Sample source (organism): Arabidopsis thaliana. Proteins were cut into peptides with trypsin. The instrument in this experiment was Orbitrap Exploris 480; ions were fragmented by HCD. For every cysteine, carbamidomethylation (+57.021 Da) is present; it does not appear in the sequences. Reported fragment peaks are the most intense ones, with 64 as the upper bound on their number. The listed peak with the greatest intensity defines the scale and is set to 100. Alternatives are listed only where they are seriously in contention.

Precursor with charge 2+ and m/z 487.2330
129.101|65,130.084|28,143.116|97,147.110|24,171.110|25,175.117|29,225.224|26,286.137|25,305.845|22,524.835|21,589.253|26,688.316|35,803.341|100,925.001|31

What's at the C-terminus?
R, that is, arginine.

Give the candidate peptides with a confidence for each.
AVDVDDSPR
Assignment confidence: 0.99
Other contenders: none

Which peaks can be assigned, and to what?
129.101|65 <unassigned>,130.084|28 <unassigned>,143.116|97 <a2>,147.110|24 <unassigned>,171.110|25 <b2>,175.117|29 <y1>,225.224|26 <unassigned>,286.137|25 <b3>,305.845|22 <unassigned>,524.835|21 <unassigned>,589.253|26 <y5>,688.316|35 <y6>,803.341|100 <y7>,925.001|31 <unassigned>

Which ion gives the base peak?
The peak at m/z 803.341 is the ion y7, which here means the last 7 residues (DVDDSPR), charge 1+.